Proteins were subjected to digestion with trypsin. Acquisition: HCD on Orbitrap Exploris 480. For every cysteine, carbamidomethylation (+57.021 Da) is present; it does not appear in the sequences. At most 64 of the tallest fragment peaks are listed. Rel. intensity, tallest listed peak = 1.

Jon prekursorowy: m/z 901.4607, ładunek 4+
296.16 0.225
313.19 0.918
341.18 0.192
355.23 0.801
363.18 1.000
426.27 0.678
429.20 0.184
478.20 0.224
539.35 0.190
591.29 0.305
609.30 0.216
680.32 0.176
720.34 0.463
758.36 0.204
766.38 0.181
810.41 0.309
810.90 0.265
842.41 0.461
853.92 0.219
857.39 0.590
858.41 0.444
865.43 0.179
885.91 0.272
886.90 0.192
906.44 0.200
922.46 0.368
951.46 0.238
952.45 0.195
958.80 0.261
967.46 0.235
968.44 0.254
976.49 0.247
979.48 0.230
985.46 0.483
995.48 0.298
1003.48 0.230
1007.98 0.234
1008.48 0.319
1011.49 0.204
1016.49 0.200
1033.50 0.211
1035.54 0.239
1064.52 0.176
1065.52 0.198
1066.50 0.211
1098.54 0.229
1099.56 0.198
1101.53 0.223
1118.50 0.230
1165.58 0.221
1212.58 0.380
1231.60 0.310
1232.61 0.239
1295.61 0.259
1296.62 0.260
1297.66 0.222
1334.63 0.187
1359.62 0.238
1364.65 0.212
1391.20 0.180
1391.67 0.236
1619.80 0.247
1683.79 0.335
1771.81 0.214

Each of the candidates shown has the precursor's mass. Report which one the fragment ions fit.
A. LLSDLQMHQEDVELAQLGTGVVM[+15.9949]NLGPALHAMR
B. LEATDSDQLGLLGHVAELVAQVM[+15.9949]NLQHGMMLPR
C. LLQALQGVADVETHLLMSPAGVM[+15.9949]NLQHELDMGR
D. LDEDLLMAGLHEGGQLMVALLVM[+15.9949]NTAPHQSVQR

C: LLQALQGVADVETHLLMSPAGVM[+15.9949]NLQHELDMGR. Totals of matched b and y ions: 0 for A, 1 for B, 22 for C and 0 for D.

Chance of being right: 0.99
Peak annotations: 363.18 [y_3], 478.20 [y_4], 591.29 [y_5], 720.34 [y_6], 857.39 [y_7], 429.20 [y_7^2], 985.46 [y_8], 1098.54 [y_9], 1212.58 [y_10], 1359.62 [y_11], 680.32 [y_11^2], 758.36 [y_13^2], 1683.79 [y_15], 842.41 [y_15^2], 885.91 [y_16^2], 1007.98 [y_18^2], 1064.52 [y_19^2], 865.43 [y_23^3], 979.48 [y_27^3], 355.23 [b_3], 426.27 [b_4], 539.35 [b_5], 968.44 [y_8-17], 1619.80 [y_15-64], 853.92 [y_16-64^2], 1035.54 [b_20-18^2], 313.19 [internal LQA], 1008.48 [y_18^2+i]